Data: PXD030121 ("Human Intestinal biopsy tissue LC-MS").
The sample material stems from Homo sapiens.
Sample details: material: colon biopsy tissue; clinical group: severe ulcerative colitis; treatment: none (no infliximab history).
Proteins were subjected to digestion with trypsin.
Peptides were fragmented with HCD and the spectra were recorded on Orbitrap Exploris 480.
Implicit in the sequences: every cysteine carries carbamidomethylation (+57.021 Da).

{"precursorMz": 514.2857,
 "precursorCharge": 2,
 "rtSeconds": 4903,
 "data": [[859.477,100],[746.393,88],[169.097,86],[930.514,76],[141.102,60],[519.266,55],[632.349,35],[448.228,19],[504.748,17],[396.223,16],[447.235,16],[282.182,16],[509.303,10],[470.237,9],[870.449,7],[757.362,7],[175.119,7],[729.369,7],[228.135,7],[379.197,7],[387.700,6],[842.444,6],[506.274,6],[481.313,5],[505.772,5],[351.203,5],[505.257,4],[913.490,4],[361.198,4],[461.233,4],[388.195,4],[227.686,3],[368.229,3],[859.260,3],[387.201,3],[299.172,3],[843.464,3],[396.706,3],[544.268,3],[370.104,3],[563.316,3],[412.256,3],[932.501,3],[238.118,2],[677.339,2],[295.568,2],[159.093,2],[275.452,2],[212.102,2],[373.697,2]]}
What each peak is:
y1 +R	175.119
y2 +W	361.198
y3 +S	448.228
y4 +A	519.266
y5 +L	632.349
y6 +N	746.393
y6++	373.697
y7 +L	859.477
y8 +A	930.514
b2 +PA	169.097
b3 +L	282.182
b4 +N	396.223
b5 +L	509.303
y6-NH3	729.369
y7-NH3	842.444
y8-NH3	913.490
b4-NH3	379.197
b6-NH3	563.316
a2	141.102
a4	368.229
a5	481.313
parent-NH3++	505.772
internal LN	228.135
internal ALN	299.172
internal ALNL	412.256
immonium W	159.093
parent-NH3++ isotope	506.274
Candidates, best first:
- PALNLASWR - 99%
Modified residues: none
Formula: C47H74N14O12
Calculated monoisotopic mass: 1026.5611 Da
Mass error: -4.1 ppm
Intensity explained: 85%
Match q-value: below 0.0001
Cleavage: one end was not made by the enzyme
Residues the ladder does not order: none